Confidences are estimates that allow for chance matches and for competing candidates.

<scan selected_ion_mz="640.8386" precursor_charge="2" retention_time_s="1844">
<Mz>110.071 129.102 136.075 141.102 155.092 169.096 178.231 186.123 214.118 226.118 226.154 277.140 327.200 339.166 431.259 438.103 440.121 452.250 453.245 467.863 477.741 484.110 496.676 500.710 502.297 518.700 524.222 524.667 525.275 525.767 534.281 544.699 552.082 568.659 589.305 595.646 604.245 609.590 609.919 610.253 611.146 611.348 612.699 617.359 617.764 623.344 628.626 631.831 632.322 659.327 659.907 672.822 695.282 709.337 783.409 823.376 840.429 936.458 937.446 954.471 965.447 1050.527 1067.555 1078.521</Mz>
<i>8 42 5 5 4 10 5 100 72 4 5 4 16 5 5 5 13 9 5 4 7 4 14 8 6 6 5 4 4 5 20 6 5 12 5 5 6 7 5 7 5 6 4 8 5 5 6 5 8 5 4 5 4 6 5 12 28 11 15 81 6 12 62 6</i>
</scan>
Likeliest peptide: NVINGGSHAGNKL
ID confidence: almost certain
Other contenders: none found
Modified residues: none
Elemental formula: C53H89N19O18
Precursor mass error: -0.5 ppm
Intensity explained: 60%
Backbone bonds with an ion: 6 of 12
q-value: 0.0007
Order not fixed by the main ion series: N1-V2, G6-H8, G10-L13
Identified fragments: 110.071 H immonium; 186.123 a2; 214.118 b2; 327.200 b3; 431.259 y4; 477.741 y10++; 502.297 y5; 525.275 y11-H2O++; 525.767 y11-NH3++; 534.281 y11++; 631.831 precursor-H2O++; 632.322 precursor-NH3++; 783.409 y8; 840.429 y9; 936.458 y10-H2O; 937.446 y10-NH3; 954.471 y10; 1050.527 y11-NH3; 1067.555 y11

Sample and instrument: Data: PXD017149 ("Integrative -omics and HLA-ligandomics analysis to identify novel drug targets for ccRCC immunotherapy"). This one is from Homo sapiens. Recorded for this sample: material: tumor tissue; clinical group: clear cell renal cell carcinoma; extract: HLA class II peptides (Tü39 and L243 immunoprecipitation). Protease digestion: not performed. Acquisition details: instrument LTQ Orbitrap, fragmentation HCD.